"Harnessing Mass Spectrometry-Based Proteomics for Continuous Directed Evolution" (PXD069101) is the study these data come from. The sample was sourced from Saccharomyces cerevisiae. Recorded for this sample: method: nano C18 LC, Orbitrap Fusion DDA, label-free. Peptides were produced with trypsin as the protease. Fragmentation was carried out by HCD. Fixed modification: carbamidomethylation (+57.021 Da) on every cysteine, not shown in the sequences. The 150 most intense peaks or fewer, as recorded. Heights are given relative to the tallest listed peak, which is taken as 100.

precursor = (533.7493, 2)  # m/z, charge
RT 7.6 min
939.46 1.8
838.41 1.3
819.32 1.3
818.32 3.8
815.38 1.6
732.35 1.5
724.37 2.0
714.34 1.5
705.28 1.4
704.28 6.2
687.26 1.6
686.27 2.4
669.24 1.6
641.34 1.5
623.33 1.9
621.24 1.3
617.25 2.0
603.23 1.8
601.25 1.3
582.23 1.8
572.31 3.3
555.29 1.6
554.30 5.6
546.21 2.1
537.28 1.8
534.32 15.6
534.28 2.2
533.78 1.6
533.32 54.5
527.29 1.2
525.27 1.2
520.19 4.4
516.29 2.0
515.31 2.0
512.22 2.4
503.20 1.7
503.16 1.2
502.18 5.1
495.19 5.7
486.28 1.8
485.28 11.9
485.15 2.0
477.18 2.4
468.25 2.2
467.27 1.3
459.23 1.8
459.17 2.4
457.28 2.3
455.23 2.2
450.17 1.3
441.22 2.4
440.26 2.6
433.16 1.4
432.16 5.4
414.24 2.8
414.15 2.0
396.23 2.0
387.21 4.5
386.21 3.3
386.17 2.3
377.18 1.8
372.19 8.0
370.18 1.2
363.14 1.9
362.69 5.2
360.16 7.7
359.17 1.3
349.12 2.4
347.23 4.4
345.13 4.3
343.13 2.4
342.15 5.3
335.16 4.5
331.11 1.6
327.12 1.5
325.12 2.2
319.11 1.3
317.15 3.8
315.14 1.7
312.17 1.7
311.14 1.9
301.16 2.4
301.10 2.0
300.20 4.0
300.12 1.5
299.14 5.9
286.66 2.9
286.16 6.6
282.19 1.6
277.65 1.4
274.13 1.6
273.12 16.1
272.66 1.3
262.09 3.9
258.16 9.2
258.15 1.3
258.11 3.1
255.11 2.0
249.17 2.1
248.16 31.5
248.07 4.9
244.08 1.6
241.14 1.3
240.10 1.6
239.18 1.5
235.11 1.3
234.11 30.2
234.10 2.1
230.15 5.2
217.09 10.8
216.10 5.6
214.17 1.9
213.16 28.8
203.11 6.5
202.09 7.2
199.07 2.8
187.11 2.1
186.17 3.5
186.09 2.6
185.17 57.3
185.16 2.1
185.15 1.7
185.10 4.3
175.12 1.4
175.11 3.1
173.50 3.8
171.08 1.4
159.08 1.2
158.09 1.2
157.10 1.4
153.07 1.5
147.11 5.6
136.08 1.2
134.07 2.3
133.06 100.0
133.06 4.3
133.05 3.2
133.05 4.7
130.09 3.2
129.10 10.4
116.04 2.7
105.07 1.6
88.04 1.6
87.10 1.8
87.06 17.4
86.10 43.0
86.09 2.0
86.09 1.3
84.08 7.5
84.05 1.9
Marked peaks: 133.06 = y1, 234.11 = y2, 335.16 = y3, 495.19 = y4, 582.23 = y5, 213.16 = b2, 300.20 = b3, 414.24 = b4, 485.28 = b5, 572.31 = b6, 732.35 = b7, 116.04 = y1-17, 216.10 = y2-18, 217.09 = y2-17, 317.15 = y3-18, 477.18 = y4-18, 282.19 = b3-18, 396.23 = b4-18, 467.27 = b5-18, 468.25 = b5-17, 554.30 = b6-18, 714.34 = b7-18, 815.38 = b8-18, 185.17 = a2, 457.28 = a5, 158.09 = int(NA-28), 159.08 = int(AS), 175.11 = int(TT-28), 185.10 = int(TT-18), 186.09 = int(NA), 187.11 = int(VS), 202.09 = int(SN), 203.11 = int(TT), 234.10 = int(CT-28), 244.08 = int(CT-18), 248.07 = int(SC), 255.11 = int(SNA-18), 262.09 = int(CT), 273.12 = int(SNA), 301.10 = int(ASC-18), 301.16 = int(VSN), 319.11 = int(ASC), 331.11 = int(SCT-18), 345.13 = int(CTT-18), 349.12 = int(SCT), 360.16 = int(SNAS), 363.14 = int(CTT), 372.19 = int(VSNA), 433.16 = int(NASC), 450.17 = int(SCTT), 86.10 = immonium L/I, 87.06 = immonium N, 133.05 = immonium C(cam), 87.10 = immonium L/I M+1, 134.07 = y1 M+1, 186.17 = a2 M+1, 214.17 = b2 M+1, 235.11 = y2 M+1, 274.13 = int(SNA) M+1, 486.28 = b5 M+1
Top hit: IVSNASCTTN
Estimated probability: 0.99
Monoisotopic mass: 1065.4761 Da
Error: +7.5 ppm
Backbone bonds with an ion: 8 of 9
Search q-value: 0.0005
Cleavage: one end was not made by the enzyme
Stretches of unproven order: I1-V2